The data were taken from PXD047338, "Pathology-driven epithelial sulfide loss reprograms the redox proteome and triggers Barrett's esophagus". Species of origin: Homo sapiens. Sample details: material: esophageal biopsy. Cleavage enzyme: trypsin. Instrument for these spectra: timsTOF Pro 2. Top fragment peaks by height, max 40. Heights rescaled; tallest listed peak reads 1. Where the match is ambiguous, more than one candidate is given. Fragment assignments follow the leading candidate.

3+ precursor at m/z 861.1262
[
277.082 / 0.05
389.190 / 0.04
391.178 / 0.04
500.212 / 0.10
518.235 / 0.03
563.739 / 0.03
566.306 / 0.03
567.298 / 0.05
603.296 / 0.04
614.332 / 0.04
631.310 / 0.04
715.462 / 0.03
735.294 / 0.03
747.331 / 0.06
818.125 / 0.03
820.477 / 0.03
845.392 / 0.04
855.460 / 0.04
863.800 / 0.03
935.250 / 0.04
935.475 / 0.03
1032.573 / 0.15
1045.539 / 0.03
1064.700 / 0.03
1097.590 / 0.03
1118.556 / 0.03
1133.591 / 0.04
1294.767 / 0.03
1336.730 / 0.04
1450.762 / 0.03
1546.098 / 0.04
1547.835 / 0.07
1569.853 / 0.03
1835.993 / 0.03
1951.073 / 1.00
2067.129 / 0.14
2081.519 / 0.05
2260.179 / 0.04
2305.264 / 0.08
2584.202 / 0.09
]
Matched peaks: {"y8": 935.48, "y10(2+) +PV": 566.31, "y14": 1569.85, "y18": 1951.07, "y19(2+) +L": 1032.57, "y21 +IQ": 2305.26, "b2 +EM[+15.9949]": 277.08, "b4 +IQ": 518.24, "b5 +L": 631.31, "b13": 1450.76, "b14 +P": 1547.84, "y17-H2O": 1835.99, "b4-H2O": 500.21, "precursor-NH3(3+)": 855.46}
Candidate peptides:
1. EM[+15.9949]IQLPGARPILDPVDFLGLQDK | 90%
Modifications: oxidation on M2; Elemental formula: C116H189N29O35S; Theoretical neutral mass: 2580.3622 Da; Precursor error: -2.1 ppm; Share of listed intensity explained: 61%; Precursor neutral mass: 2580.357 Da